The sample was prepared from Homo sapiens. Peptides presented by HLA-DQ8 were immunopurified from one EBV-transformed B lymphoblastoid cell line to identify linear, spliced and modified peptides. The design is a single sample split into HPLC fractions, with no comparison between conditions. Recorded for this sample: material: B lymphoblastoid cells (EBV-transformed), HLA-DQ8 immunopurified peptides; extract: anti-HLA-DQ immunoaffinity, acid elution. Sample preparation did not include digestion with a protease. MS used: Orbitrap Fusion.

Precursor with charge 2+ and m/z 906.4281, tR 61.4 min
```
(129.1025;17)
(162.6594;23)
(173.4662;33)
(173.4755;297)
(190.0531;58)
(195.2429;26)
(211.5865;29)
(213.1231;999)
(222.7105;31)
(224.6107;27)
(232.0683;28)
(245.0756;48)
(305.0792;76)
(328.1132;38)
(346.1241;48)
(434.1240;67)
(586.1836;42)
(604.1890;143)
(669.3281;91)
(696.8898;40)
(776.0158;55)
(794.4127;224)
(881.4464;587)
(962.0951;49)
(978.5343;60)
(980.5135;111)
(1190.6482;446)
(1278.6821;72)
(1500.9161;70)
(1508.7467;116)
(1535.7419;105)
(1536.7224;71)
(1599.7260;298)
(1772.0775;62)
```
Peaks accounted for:
b1+	190.0531
y2+	213.1231
DE internal	245.0756
b2+	305.0792
DET-H2O internal	328.1132
DET internal	346.1241
b3+	434.1240
b5-H2O+	604.1890
y7+	794.4127
y8+	881.4464
y9+	980.5135
y11+	1190.6482
b14+	1599.7260
Best candidate: (+42.01)-M(+15.99)DETSPLVSPERAQPP
Confidence: 99%
Elemental formula: C76H122N20O29S
Precursor error: +0.5 ppm
From protein: Phosphatidylinositol 4-kinase type 2-alpha (PI4K2A, Q9BTU6)
Residues: 1-16
Species: Homo sapiens
Observed mass: 1810.842 Da